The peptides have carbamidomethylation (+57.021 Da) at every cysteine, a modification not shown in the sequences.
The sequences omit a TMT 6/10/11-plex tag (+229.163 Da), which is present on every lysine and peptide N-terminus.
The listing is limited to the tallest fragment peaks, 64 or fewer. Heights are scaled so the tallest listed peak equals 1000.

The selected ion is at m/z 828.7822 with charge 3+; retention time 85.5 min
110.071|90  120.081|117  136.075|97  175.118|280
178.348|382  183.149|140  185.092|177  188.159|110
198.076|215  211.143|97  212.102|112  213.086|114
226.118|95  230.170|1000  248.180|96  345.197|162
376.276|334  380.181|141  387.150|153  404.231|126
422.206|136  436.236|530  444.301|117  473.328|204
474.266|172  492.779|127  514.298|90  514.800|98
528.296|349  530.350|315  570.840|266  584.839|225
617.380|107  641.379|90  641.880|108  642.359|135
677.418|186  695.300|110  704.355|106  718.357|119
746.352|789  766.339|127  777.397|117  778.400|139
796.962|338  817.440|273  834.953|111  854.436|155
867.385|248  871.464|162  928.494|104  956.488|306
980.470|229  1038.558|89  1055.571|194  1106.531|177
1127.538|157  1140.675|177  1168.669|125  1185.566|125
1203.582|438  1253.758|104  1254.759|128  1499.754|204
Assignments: y1 at 175.118; y4 at 474.266; y6 at 704.355; y7 at 817.440; y10 at 1106.531; y11 at 1203.582; b5 at 871.464; b5(2+) at 436.236; b6(2+) at 492.779; b7(2+) at 528.296; b8 at 1168.669; b8(2+) at 584.839; b9(2+) at 641.379; y11-18 at 1185.566; b3-17 at 642.359; b5-17 at 854.436; b7-17 at 1038.558; a8 at 1140.675; PSSD internal at 387.150; tag ion at 230.170; b9(2+)+i at 641.880
Sequences that fit:
  CLRPDLAILPSSDLTEIGER: 99%
Modifications: only the fixed ones
Formula: C104[13C]4H183N28[15N]O35S
Monoisotopic mass: 2483.3257 Da
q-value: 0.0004
Neutral mass: 2483.325 Da
Stretches of unproven order: C1-D5, S11-D13, T15-E16, I17-E19

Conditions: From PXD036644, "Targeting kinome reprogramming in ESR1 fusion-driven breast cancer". Organisms in this study: Homo sapiens and Mus musculus. Sample conditions: material: patient-derived xenograft tumor; clinical group: ER-positive breast cancer; fraction: 04. The peptides result from digestion with trypsin. The spectra come from LTQ Orbitrap, and fragmentation was by HCD.